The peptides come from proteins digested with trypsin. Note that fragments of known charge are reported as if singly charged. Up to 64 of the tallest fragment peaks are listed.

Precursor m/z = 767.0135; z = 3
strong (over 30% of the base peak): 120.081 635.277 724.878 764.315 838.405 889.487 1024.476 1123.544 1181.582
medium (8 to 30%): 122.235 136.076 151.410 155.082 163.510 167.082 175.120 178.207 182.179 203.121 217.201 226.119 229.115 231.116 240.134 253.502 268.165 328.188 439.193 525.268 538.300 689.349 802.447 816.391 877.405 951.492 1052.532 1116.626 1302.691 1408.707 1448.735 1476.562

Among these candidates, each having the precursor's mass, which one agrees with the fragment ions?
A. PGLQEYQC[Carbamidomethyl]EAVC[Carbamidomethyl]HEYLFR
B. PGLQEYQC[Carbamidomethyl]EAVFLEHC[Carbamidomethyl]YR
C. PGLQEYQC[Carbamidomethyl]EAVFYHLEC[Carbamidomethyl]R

Answer: B (PGLQEYQC[Carbamidomethyl]EAVFLEHC[Carbamidomethyl]YR). b and y ions with a match: 7 for A, 10 for B and 8 for C.

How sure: 0.99
Annotated peaks: y1+ (175.120); y4+ (635.277); y5+ (764.315); y6+ (877.405); y7+ (1024.476); y8+ (1123.544); b2+ (155.082); b3+ (268.165); b5+ (525.268); b7+ (816.391); imm(F) (120.081); imm(Y) (136.076)